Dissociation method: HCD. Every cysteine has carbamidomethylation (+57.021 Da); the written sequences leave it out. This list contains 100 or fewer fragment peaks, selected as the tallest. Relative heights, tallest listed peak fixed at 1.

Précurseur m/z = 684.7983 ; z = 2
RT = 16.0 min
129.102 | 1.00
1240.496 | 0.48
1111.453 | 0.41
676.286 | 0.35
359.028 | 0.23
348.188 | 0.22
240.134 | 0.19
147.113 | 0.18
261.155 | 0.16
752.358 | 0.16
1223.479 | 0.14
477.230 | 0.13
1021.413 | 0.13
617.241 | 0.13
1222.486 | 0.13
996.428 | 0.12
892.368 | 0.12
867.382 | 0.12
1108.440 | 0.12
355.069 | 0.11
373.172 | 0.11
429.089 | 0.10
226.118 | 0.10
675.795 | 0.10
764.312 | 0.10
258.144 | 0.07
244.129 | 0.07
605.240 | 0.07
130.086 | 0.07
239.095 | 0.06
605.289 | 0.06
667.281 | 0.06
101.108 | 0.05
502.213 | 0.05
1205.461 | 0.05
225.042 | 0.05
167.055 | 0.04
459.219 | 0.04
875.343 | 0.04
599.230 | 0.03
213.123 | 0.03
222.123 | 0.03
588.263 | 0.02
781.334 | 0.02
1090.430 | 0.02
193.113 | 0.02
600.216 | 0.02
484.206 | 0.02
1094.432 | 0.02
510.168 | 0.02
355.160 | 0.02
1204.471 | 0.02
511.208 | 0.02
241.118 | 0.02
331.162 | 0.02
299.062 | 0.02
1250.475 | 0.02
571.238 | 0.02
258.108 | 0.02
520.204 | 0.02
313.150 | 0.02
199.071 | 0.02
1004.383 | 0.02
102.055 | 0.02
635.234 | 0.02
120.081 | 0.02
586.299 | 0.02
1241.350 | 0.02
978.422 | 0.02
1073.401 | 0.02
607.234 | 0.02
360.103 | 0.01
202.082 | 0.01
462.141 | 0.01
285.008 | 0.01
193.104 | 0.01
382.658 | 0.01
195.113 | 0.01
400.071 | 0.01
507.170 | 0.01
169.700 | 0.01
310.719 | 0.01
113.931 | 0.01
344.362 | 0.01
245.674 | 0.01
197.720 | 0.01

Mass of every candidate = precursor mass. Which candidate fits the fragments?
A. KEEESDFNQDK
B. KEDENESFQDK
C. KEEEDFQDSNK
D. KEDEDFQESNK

D
Matched fragment ions of the b and y series: 5 for A, 9 for B, 10 for C and 21 for D.

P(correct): 0.99
Marked peaks: [(129.102, "y1-H2O"), (1240.496, "y10"), (1111.453, "y9"), (676.286, "prec-NH3^2"), (348.188, "y3"), (240.134, "b2-H2O"), (147.113, "y1"), (261.155, "y2"), (752.358, "y6"), (1223.479, "y10-NH3"), (477.230, "y4"), (1021.413, "b8"), (617.241, "b5"), (1222.486, "b10"), (996.428, "y8"), (892.368, "b7"), (867.382, "y7"), (1108.440, "b9"), (373.172, "b3"), (675.795, "prec-H2O^2"), (764.312, "b6"), (258.144, "b2"), (244.129, "y2-NH3"), (130.086, "y1-NH3"), (605.289, "y5"), (101.108, "a1"), (502.213, "b4"), (1205.461, "b10-NH3"), (459.219, "y4-H2O"), (875.343, "b7-NH3"), (599.230, "b5-H2O"), (588.263, "y5-NH3"), (1090.430, "b9-H2O"), (600.216, "b5-NH3"), (484.206, "b4-H2O"), (1094.432, "y9-NH3"), (355.160, "b3-H2O"), (1204.471, "b10-H2O"), (511.208, "b8^2"), (241.118, "b2-NH3"), (331.162, "y3-NH3"), (258.108, "int QE"), (520.204, "int EDFQ"), (1004.383, "b8-NH3"), (102.055, "imm(E)"), (120.081, "imm(F)"), (978.422, "y8-H2O"), (360.103, "int DED"), (202.082, "int SN"), (382.658, "b6^2"), (507.170, "int DEDF")]